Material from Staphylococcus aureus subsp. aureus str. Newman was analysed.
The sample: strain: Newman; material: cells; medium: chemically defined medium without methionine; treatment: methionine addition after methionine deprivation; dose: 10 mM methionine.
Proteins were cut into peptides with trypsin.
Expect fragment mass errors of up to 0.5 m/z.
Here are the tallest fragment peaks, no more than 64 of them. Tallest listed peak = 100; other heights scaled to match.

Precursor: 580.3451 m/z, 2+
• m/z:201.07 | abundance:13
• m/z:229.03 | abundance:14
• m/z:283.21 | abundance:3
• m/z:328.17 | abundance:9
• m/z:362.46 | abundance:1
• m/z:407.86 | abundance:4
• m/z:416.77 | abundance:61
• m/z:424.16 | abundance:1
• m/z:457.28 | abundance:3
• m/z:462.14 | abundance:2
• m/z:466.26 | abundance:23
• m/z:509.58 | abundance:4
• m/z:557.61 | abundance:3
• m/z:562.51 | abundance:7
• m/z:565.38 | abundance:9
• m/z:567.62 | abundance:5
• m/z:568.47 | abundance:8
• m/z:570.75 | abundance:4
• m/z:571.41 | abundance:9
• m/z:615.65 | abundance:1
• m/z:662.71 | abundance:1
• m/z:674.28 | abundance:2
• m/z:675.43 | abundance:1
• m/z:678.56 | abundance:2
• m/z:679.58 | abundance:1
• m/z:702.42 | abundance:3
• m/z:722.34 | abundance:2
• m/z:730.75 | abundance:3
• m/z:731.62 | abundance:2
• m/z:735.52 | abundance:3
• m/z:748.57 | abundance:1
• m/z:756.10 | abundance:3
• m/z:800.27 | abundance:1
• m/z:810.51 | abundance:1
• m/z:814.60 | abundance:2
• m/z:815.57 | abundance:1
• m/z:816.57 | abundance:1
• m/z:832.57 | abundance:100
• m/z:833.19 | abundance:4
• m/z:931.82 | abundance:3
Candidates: {"DIVPGLPLAHK": "99%"}
Molecular formula: C54H90N14O14
Precursor mass error: -0.4 ppm
Intensity explained: 77%
Cleavages seen: 4 of 10
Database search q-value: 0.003
Peptide ends: one end was not made by the enzyme
Assigned peaks: 201.07 (a2), 229.03 (b2), 283.21 (y5(2+)), 328.17 (b3), 416.77 (y8(2+)), 466.26 (y9(2+)), 565.38 (y5), 571.41 (precursor-18(2+)), 674.28 (b7-18), 735.52 (y7), 814.60 (y8-18), 832.57 (y8)